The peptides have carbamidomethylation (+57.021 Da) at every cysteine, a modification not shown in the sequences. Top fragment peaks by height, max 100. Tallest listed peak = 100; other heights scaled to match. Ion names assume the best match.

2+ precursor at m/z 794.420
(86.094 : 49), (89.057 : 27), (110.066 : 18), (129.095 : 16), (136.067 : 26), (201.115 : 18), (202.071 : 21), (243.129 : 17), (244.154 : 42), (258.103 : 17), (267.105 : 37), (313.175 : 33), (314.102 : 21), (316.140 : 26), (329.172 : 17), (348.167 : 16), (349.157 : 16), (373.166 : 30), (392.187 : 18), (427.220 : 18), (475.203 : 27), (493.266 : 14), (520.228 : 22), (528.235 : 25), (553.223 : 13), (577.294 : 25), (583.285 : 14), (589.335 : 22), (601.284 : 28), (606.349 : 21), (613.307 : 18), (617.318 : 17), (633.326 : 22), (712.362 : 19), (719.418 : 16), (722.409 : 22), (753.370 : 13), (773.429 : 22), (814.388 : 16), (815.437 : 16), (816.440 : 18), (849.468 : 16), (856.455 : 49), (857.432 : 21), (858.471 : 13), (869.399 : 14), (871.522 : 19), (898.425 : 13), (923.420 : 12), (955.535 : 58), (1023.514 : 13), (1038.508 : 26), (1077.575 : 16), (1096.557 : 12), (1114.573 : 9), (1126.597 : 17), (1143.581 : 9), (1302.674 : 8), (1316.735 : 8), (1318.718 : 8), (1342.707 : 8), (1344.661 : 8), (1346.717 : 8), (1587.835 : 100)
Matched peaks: 86.09 L/I immonium, 373.17 b4, 520.23 b5, 633.33 b6, 712.36 b14-18^2, 719.42 y7, 722.41 y13^2, 856.46 y8, 955.54 y9, 1126.60 b11, 1344.66 b13, 1587.84 prec
Assignment: GSLDFIVHSVAFAPK (prob. 0.99)
Modifications: none
Share of listed intensity explained: 30%
Bonds covered: 8 of 14
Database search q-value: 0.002
Protein: Enoyl-[acyl-carrier-protein] reductase [NADH] FabI (fabI, O24990)
Order taken from the database: G1-S2, L3-D4, S9-A11, F12-A13, P14-K15

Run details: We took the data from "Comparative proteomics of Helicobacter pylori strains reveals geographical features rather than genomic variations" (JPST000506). The sample: organism: Helicobacter pylori. The peptides result from digestion with trypsin.